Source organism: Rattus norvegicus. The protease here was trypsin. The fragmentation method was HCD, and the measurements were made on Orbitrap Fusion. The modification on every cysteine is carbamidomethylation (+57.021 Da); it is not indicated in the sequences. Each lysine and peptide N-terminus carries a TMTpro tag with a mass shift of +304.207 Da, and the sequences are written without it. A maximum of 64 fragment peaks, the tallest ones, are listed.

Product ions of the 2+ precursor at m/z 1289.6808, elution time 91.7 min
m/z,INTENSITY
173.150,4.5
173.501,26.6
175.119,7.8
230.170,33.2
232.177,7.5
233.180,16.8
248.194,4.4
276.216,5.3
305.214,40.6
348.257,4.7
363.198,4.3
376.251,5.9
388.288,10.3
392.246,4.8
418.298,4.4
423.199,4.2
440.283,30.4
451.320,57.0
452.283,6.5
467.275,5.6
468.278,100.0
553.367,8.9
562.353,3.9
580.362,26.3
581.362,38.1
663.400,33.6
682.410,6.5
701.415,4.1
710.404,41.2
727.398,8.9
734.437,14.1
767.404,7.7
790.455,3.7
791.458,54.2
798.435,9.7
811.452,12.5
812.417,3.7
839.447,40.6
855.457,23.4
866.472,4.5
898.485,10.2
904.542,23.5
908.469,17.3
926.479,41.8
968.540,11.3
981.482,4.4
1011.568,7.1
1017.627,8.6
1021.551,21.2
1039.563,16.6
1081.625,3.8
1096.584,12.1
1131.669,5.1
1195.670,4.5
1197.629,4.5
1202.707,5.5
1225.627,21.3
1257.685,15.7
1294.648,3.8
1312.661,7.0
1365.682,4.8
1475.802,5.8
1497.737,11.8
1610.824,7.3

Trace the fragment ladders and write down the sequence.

The uncharged mass of the precursor at m/z 1289.6808 (2+) is 2577.347 Da.

y series read C-terminus first; origin at water plus a proton (19.018):
y1 451.320: +432.302 = K(+304.21)
y2 580.362: +129.042 = E
y3 727.398: +147.036 = M(+15.99)
y4 798.435: +71.037 = A
y5 855.457: +57.022 = G
y6 968.540: +113.083 = L/I
y7 1081.625: +113.085 = L/I
y8 1195.670: +114.045 = N
Mass difference, last y ion to MH+: 1382.68 = residues not identified by this step

b ladder, starting at 1.007 for a proton, read from the N-terminus:
b1 468.278: +467.271 = Y with the terminal +304.21
b2 581.362: +113.084 = L/I
b3 710.404: +129.042 = E
b4 839.447: +129.043 = E
b5 926.479: +87.032 = S
b6 1039.563: +113.084 = L/I
b7 1096.584: +57.021 = G
b8 1225.627: +129.043 = E
b9 1312.661: +87.034 = S
b11 1497.737: +185.076 = possibly A + N, or G + Q
b12 1610.824: +113.087 = L/I

From b 1312.661, y 1195.670 and the neutral mass: 71.03 = A

Spectrum assigned to YIEESIGESANLLGAM[Oxidation]EK (calc. 2577.349 Da). The mass differences alone cannot distinguish L from I.

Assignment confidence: secure
Peak annotations: whole tag (305.214), a1 (440.283), y1 (451.320), b1 (468.278), a2 (553.367), y2-H2O (562.353), y2 (580.362), b2 (581.362), y3-CH4SO (663.400), a3 (682.410), b3 (710.404), y3 (727.398), y4-CH4SO (734.437), y5-CH4SO (791.458), y4 (798.435), a4 (811.452), b4 (839.447), y5 (855.457), a5 (898.485), y6-CH4SO (904.542), b5-H2O (908.469), b5 (926.479), y6 (968.540), a6 (1011.568), y7-CH4SO (1017.627), b6-H2O (1021.551), b6 (1039.563), y7 (1081.625), b7 (1096.584), y8-CH4SO (1131.669), y8 (1195.670), a8 (1197.629), y9-CH4SO (1202.707), b8 (1225.627), precursor-CH4SO^2+ (1257.685), b9-H2O (1294.648), b9 (1312.661), b10-H2O (1365.682), y12-CH4SO (1475.802), b11 (1497.737), b12 (1610.824)